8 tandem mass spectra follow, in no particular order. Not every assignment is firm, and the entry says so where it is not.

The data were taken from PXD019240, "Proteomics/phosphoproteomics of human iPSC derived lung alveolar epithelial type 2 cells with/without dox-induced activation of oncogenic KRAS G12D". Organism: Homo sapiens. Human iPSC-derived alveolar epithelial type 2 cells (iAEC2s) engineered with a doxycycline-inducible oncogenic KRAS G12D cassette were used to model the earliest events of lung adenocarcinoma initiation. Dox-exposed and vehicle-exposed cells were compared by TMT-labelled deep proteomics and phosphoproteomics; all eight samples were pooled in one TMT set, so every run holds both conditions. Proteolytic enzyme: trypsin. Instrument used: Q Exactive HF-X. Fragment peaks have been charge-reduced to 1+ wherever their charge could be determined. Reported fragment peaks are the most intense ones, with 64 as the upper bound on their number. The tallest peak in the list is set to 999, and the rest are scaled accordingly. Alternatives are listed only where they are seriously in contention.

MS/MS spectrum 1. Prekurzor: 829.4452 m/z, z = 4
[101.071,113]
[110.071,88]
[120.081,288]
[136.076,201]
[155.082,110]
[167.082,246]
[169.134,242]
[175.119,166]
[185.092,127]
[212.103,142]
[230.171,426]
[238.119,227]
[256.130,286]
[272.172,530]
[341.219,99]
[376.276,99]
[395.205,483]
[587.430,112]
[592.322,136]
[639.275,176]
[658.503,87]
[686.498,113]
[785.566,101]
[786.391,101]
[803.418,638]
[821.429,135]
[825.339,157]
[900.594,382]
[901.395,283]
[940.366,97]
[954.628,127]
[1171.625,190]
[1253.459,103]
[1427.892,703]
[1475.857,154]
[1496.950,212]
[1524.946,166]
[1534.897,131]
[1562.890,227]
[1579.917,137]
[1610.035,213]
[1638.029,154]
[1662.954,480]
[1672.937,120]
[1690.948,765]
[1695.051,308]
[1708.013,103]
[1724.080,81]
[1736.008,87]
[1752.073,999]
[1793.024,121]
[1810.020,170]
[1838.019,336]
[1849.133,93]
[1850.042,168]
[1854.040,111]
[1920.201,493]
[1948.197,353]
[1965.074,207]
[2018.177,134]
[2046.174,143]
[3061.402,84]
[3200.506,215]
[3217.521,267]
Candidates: {"[TMT6plex]-NK[TMT6plex]PRPPPLS[Phospho]PLGGPVPSALPNGPPS[Phospho]PR": "probable"}
What each peak is:
y(1) 175.119
y(2) 272.172
y(8) 901.395
b(4) 954.628
b(11) 1736.008
b(12) 1793.024
b(13) 1850.042
b(15) 2046.174
y(6)-H3PO4 592.322
y(8)-H3PO4 803.418
y(12)-H3PO4 1171.625
b(9)-H3PO4 1427.892
b(10)-H3PO4 1524.946
b(11)-H3PO4 1638.029
b(12)-H3PO4 1695.051
b(13)-H3PO4 1752.073
b(14)-H3PO4 1849.133
b(15)-H3PO4 1948.197
a(11) 1708.013
a(15) 2018.177
int GGP 212.103
int PSA-H2O 238.119
int PSA 256.130
whole tag 230.171

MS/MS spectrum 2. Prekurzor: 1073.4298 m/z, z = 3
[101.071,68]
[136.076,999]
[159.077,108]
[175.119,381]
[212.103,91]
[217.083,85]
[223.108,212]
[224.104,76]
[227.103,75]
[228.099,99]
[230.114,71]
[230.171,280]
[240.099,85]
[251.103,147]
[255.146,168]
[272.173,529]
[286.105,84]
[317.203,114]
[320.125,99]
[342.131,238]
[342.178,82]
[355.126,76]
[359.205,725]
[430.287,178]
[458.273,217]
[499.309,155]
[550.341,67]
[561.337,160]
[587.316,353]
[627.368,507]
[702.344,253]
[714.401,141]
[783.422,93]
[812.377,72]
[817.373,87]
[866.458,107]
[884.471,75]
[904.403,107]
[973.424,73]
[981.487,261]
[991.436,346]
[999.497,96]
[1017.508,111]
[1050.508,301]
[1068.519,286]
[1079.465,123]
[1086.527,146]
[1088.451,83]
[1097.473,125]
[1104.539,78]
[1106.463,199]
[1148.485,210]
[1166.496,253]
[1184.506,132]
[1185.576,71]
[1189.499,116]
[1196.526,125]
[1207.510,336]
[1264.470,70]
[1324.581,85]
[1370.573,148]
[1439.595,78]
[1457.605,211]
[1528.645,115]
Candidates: {"[TMT6plex]-SIS[Phospho]QSSTDSYS[Phospho]SAASYTDSSDDEVSPR": "unlikely", "[TMT6plex]-SIS[Phospho]QSSTDSYSS[Phospho]AASYTDSSDDEVSPR": "unlikely", "[TMT6plex]-SIS[Phospho]QSS[Phospho]TDSYSSAASYTDSSDDEVSPR": "unlikely", "[TMT6plex]-SIS[Phospho]QSSTDS[Phospho]YSSAASYTDSSDDEVSPR": "unlikely"}
These differ only in where the modification sits.
What each peak is, taking the likeliest candidate:
y(1) 175.119
y(2) 272.173
y(3) 359.205
y(4) 458.273
y(5) 587.316
y(6) 702.344
y(7) 817.373
y(8) 904.403
y(9) 991.436
y(10) 1106.463
y(11) 1207.510
y(12) 1370.573
y(13) 1457.605
y(14) 1528.645
b(1) 317.203
b(2) 430.287
b(5) 812.377
y(2)-NH3 255.146
y(3)-NH3 342.178
y(9)-H2O 973.424
y(10)-H2O 1088.451
y(11)-H2O 1189.499
y(13)-H2O 1439.595
b(3)-H3PO4 499.309
b(4)-H3PO4 627.368
b(5)-H3PO4 714.401
b(8)-H3PO4 1017.508
b(8)-H2O 1097.473
b(9)-H3PO4 1104.539
b(9)-H2O 1184.506
int SA 159.077
int SAA-H2O 212.103
int TD 217.083
int SY-CO 223.108
int SAA 230.114
int SY 251.103
immonium Q 101.071
immonium Y 136.076
whole tag 230.171

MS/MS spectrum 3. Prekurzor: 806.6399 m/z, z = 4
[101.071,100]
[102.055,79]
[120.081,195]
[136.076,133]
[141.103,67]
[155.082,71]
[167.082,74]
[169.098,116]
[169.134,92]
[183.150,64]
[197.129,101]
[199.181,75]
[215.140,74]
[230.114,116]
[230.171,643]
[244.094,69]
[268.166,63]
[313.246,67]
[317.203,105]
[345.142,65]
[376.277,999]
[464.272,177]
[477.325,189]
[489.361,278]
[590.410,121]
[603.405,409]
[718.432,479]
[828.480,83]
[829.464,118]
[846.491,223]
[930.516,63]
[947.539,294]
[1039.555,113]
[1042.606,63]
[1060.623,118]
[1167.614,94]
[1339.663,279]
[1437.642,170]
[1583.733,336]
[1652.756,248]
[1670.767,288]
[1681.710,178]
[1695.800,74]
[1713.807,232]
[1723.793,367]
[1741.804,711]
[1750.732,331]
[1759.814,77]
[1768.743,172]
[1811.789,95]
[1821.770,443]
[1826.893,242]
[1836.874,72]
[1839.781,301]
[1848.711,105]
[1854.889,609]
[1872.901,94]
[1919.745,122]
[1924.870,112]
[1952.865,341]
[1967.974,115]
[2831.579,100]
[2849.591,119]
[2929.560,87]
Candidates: {"[TMT6plex]-SFPSRS[Phospho]PS[Phospho]QGDEDSALILTQDNLK[TMT6plex]": "possible", "[TMT6plex]-SFPS[Phospho]RS[Phospho]PSQGDEDSALILTQDNLK[TMT6plex]": "possible", "[TMT6plex]-SFPS[Phospho]RSPS[Phospho]QGDEDSALILTQDNLK[TMT6plex]": "unlikely"}
These differ only in where the modification sits.
What each peak is, taking the likeliest candidate:
y(1) 376.277
y(2) 489.361
y(3) 603.405
y(4) 718.432
y(5) 846.491
y(6) 947.539
y(7) 1060.623
b(1) 317.203
b(2) 464.272
y(5)-H2O 828.480
y(5)-NH3 829.464
y(6)-NH3 930.516
y(7)-H2O 1042.606
b(11)-H3PO4 1437.642
b(13)-H3PO4 1681.710
b(14)-H3PO4 1768.743
b(14)-H2O 1848.711
b(15)-H3PO4 1839.781
b(15)-H2O 1919.745
b(16)-H3PO4 1952.865
int TQD 345.142
immonium Q 101.071
immonium E 102.055
immonium F 120.081
whole tag 230.171

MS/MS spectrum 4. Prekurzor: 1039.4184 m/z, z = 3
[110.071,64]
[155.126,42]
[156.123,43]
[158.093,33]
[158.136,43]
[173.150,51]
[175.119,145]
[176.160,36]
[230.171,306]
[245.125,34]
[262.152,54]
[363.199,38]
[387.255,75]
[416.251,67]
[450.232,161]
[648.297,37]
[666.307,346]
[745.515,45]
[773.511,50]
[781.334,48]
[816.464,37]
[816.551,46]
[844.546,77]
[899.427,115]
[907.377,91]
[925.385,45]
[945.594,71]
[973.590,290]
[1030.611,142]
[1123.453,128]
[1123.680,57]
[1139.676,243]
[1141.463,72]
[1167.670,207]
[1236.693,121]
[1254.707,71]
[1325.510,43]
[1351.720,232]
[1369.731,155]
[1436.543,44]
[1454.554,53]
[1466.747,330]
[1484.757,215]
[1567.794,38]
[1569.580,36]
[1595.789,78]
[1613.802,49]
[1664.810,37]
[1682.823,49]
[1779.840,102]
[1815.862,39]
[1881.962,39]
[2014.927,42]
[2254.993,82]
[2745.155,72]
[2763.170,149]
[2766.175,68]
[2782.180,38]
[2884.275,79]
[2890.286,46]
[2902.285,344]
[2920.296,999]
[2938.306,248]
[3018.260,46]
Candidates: {"[TMT6plex]-WK[TMT6plex]AEGHS[Phospho]DDESDS[Phospho]EGSDSESTSR": "likely", "[TMT6plex]-WK[TMT6plex]AEGHS[Phospho]DDESDSEGS[Phospho]DSESTSR": "unlikely"}
These differ only in where the modification sits.
What each peak is, taking the likeliest candidate:
y(1) 175.119
y(2) 262.152
y(3) 363.199
y(4) 450.232
y(6) 666.307
y(7) 781.334
y(9) 925.385
b(1) 416.251
b(2) 773.511
b(2)++ 387.255
b(3) 844.546
b(4) 973.590
b(5) 1030.611
b(6) 1167.670
y(1)-NH3 158.093
y(2)-NH3 245.125
y(6)-H2O 648.297
y(9)-H2O 907.377
y(11)-H3PO4 1123.453
y(13)-H3PO4 1325.510
y(14)-H3PO4 1454.554
y(15)-H3PO4 1569.580
b(7)-H3PO4 1236.693
b(8)-H3PO4 1351.720
b(9)-H3PO4 1466.747
b(10)-H3PO4 1595.789
b(11)-H3PO4 1682.823
b(12)-H3PO4++ 899.427
a(2) 745.515
a(3) 816.551
a(4) 945.594
a(6) 1139.676
immonium H 110.071
whole tag 230.171

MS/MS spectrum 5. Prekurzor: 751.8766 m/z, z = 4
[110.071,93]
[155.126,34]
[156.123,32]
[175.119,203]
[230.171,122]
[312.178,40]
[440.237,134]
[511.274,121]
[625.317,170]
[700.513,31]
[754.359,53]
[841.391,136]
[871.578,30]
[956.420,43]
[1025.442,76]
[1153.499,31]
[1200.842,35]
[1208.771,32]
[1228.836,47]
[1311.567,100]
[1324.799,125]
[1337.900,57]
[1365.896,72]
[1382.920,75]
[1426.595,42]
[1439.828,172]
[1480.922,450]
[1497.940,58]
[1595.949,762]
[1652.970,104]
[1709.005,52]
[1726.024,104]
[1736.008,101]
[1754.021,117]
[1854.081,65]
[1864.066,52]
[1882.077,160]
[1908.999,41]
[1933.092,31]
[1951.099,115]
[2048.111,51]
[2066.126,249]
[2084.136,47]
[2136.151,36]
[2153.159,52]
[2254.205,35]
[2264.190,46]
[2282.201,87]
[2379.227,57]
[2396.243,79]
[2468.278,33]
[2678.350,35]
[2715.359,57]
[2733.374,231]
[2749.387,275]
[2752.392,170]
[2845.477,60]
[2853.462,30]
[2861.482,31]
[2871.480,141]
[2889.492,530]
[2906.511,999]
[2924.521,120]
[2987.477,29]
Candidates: {"[TMT6plex]-LK[TMT6plex]GNK[TMT6plex]HDDGTQS[Phospho]DSENAGAHR": "probable"}
What each peak is:
y(1) 175.119
y(2) 312.178
y(4) 440.237
y(5) 511.274
y(6) 625.317
y(7) 754.359
y(8) 841.391
y(9) 956.420
b(2) 700.513
b(4) 871.578
b(5) 1228.836
b(6) 1365.896
b(7) 1480.922
b(8) 1595.949
b(9) 1652.970
b(10) 1754.021
b(11) 1882.077
y(10)-H3PO4 1025.442
y(11)-H3PO4 1153.499
y(13)-H3PO4 1311.567
y(14)-H3PO4 1426.595
b(10)-H2O 1736.008
b(11)-H2O 1864.066
b(12)-H3PO4 1951.099
b(13)-H3PO4 2066.126
b(14)-H3PO4 2153.159
b(15)-H3PO4 2282.201
b(16)-H3PO4 2396.243
a(5) 1200.842
a(6) 1337.900
a(10) 1726.024
a(11) 1854.081
immonium H 110.071
whole tag 230.171

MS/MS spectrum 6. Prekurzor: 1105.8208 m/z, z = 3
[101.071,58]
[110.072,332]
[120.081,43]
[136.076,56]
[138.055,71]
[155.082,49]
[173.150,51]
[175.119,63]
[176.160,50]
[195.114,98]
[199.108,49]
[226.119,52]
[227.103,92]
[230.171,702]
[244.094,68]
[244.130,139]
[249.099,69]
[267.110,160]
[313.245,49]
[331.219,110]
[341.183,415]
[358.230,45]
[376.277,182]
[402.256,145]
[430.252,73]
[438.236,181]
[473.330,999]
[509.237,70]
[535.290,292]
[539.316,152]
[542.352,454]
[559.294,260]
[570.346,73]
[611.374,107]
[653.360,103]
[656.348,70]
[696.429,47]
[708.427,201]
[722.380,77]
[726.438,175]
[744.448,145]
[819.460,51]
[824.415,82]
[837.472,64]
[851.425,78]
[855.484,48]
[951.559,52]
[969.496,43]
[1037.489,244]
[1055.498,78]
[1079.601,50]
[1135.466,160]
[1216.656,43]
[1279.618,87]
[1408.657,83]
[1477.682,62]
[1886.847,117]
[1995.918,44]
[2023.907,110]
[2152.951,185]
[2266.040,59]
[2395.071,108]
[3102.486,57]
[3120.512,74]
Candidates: {"[TMT6plex]-TAHNS[Phospho]EADLEESFNEHELEPSS[Phospho]PK[TMT6plex]": "probable"}
What each peak is:
y(1) 376.277
y(2) 473.330
y(5) 824.415
b(1) 331.219
b(2) 402.256
b(3) 539.316
b(4) 653.360
b(8) 1135.466
y(3)-H3PO4 542.352
y(5)-H3PO4 726.438
y(6)-H3PO4 855.484
b(5)-H3PO4 722.380
b(6)-H3PO4 851.425
b(8)-H3PO4 1037.489
b(10)-H3PO4 1279.618
b(11)-H3PO4 1408.657
int EP-CO 199.108
int EP 227.103
int NE 244.094
int EH-H2O 249.099
int EH 267.110
int EHEL 509.237
immonium H 110.072
immonium F 120.081
whole tag 230.171

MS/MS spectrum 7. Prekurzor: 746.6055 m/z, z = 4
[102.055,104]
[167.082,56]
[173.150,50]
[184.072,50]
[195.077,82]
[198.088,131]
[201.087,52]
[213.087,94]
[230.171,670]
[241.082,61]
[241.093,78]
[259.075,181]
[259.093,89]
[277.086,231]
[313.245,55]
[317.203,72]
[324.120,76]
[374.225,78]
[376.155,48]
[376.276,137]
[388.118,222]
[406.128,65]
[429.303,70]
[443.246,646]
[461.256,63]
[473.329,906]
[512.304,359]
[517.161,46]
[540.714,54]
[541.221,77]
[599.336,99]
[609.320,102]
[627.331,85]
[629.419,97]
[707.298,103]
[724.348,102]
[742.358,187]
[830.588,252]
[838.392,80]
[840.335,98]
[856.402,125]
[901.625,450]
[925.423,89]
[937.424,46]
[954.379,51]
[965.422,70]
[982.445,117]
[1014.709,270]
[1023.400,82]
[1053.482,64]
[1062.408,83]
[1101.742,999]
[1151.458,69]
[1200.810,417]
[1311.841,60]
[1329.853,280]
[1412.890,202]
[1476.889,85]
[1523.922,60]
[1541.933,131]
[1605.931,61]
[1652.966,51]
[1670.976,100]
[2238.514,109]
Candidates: {"[TMT6plex]-SGS[Phospho]PSDNS[Phospho]GAEEM[Oxidation]EVSLAK[TMT6plex]PK[TMT6plex]": "probable"}
What each peak is:
y(1) 376.276
y(2) 473.329
y(3) 830.588
y(4) 901.625
y(5) 1014.709
y(6) 1101.742
y(7) 1200.810
y(8) 1329.853
y(9) 1476.889
y(10) 1605.931
b(1) 317.203
b(2) 374.225
b(3) 541.221
b(6) 840.335
b(7) 954.379
y(8)-H2O 1311.841
y(9)-CH4SO 1412.890
y(10)-CH4SO 1541.933
y(11)-CH4SO 1670.976
b(3)-H3PO4 443.246
b(5)-H3PO4 627.331
b(5)-H2O 707.298
b(7)-H3PO4 856.402
b(8)-H3PO4 1023.400
b(10)-H3PO4 1151.458
int AE 201.087
int EE-H2O 241.082
int EM[Oxidation]-H2O 259.075
int EE 259.093
int EM[Oxidation] 277.086
int M[Oxidation]EV 376.155
int EEM[Oxidation]-H2O 388.118
int EEM[Oxidation] 406.128
int AK[TMT6plex] 429.303
int SLAK[TMT6plex] 629.419
immonium E 102.055
whole tag 230.171

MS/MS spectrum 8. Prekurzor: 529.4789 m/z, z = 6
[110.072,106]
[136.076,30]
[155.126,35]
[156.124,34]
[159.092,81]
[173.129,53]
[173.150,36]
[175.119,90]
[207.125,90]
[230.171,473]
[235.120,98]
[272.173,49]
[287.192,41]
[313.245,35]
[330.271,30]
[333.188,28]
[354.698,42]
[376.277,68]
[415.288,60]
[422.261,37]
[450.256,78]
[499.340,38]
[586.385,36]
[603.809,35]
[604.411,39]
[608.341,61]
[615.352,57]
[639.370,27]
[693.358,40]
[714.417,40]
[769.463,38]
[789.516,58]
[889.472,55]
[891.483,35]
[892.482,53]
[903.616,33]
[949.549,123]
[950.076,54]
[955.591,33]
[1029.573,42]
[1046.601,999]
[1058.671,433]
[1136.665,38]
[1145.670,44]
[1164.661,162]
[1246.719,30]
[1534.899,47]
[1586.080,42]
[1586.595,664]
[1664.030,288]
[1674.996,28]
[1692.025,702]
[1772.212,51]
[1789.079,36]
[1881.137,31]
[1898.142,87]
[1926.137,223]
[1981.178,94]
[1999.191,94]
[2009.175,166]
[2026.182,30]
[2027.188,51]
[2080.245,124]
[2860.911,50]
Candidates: {"[TMT6plex]-GYWGNK[TMT6plex]IGK[TMT6plex]PHTVPC[Carbamidomethyl]K[TMT6plex]VTGR": "confident"}
What each peak is:
y(1) 175.119
y(3) 333.188
y(5) 789.516
y(6) 949.549
y(7) 1046.601
y(8) 1145.670
y(9) 1246.719
b(1) 287.192
b(2) 450.256
b(4) 693.358
b(6) 1164.661
b(7)++ 639.370
b(9) 1692.025
b(10) 1789.079
b(11) 1926.137
b(12) 2027.188
y(7)-NH3 1029.573
y(9)-NH3++ 615.352
b(9)-NH3 1674.996
b(12)-H2O 2009.175
a(2) 422.261
a(3) 608.341
a(6) 1136.665
a(9) 1664.030
a(11) 1898.142
a(12) 1999.191
int PH-CO 207.125
int PH 235.120
int GK[TMT6plex] 415.288
int VPC[Carbamidomethyl]K[TMT6plex] 714.417
immonium H 110.072
immonium Y 136.076
immonium W 159.092
whole tag 230.171